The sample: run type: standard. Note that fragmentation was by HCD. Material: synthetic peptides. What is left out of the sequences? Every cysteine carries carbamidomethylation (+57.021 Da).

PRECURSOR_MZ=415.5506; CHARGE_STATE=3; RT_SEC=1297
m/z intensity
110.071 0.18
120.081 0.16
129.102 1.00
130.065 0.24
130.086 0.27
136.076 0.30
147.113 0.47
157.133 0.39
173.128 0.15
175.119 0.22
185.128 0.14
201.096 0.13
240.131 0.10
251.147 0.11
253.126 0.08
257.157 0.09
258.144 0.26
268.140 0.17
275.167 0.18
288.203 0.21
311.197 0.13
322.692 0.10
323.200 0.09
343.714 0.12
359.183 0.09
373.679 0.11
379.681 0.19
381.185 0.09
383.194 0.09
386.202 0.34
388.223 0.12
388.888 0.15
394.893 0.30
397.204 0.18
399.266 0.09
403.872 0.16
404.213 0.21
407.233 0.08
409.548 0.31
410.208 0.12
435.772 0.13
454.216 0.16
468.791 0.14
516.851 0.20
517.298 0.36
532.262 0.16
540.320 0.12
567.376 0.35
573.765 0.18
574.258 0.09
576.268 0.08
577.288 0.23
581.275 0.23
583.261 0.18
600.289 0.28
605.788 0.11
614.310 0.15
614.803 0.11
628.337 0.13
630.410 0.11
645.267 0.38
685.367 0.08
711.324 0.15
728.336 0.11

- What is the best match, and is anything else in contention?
  QRWEQLEQK
Probability correct: 0.99

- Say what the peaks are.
  - y1, 147.113
- y2, 275.167
- y3, 404.213
- y4, 517.298
- b4, 600.289
- y1-H2O, 129.102
- y1-NH3, 130.086
- y2-NH3, 258.144
- y3-H2O, 386.202
- y5-NH3, 628.337
- b2-NH3, 268.140
- b3-NH3, 454.216
- b4-NH3, 583.261
- b5-NH3, 711.324
- parent-H2O 3+, 409.548

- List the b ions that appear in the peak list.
  b4.